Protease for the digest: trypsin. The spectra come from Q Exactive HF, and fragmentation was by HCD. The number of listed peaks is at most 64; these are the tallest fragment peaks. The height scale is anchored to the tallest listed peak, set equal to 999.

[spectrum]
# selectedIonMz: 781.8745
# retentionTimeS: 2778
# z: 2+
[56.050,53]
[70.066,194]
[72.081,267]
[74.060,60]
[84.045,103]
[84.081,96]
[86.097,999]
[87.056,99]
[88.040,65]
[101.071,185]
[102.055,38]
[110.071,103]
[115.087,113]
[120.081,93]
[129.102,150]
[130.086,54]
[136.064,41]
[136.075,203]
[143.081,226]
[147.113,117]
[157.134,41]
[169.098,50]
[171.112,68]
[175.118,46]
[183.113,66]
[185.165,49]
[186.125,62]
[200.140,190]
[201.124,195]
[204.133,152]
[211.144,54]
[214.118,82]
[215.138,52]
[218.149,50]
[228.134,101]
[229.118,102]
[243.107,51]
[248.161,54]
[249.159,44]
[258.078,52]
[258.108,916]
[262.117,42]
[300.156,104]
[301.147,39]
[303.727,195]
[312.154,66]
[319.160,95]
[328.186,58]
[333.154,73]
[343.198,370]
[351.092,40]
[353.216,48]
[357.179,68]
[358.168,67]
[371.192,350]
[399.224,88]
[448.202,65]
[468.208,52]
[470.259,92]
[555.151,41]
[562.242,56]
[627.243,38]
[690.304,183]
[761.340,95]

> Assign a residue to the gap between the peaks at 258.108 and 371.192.
The match is leucine or isoleucine (L/I): gap 113.084, residue mass 113.084.

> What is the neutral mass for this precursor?
Computed: 1561.734 Da. Method: (m/z − 1.00728) × 2.

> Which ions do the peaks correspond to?
72.081 = immonium V | 84.045 = immonium E-18 | 84.081 = immonium K-17 | 86.097 = immonium L/I | 87.056 = immonium N | 88.040 = immonium D | 102.055 = immonium E | 115.087 = a(2) | 120.081 = immonium F | 129.102 = y(1)-18 | 130.086 = y(1)-17 | 143.081 = b(2) | 147.113 = y(1) | 186.125 = y(2)-18 | 201.124 = internal DL-28 | 204.133 = y(2) | 214.118 = internal VN | 229.118 = internal DL | 243.107 = internal GAN | 258.108 = b(3) | 262.117 = internal NF | 300.156 = internal ADL | 301.147 = y(3)-18 | 319.160 = y(3) | 328.186 = internal DLV | 333.154 = internal NFA | 343.198 = a(4) | 371.192 = b(4) | 399.224 = internal ADLV | 448.202 = y(4) | 470.259 = b(5) | 562.242 = y(5) | 690.304 = y(7) | 761.340 = y(8)

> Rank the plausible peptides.
AADLVNFAAGANEDGK - 0.99